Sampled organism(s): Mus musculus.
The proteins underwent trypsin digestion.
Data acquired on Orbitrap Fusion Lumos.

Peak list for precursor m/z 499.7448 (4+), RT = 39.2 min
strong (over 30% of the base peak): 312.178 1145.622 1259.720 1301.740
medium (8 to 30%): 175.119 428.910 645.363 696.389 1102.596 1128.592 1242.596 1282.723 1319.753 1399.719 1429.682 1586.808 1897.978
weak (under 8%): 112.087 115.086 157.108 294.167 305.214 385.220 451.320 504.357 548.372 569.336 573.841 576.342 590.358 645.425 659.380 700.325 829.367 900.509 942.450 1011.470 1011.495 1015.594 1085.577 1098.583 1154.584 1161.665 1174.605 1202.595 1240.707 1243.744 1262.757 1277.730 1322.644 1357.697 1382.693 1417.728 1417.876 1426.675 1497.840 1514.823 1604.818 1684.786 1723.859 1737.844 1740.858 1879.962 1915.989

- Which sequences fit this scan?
  (+304.21)-RDS(+79.97)LEEGELRDHR
Certainty: very high

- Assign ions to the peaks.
  312.178 (y2+), 175.119 (y1+), 1586.808 (b11-H3PO4+), 645.363 (b3-H3PO4+), 696.389 (y5+), 1202.595 (b8-H3PO4+), 576.342 (b2+), 1723.859 (b12-H3PO4+), 1684.786 (b11+), 1322.644 (y11-H3PO4+), 305.214 (whole tag), 294.167 (y2-H2O+), 157.108 (y1-H2O+), 1011.495 (y8+), 112.087 (imm. R-NH3)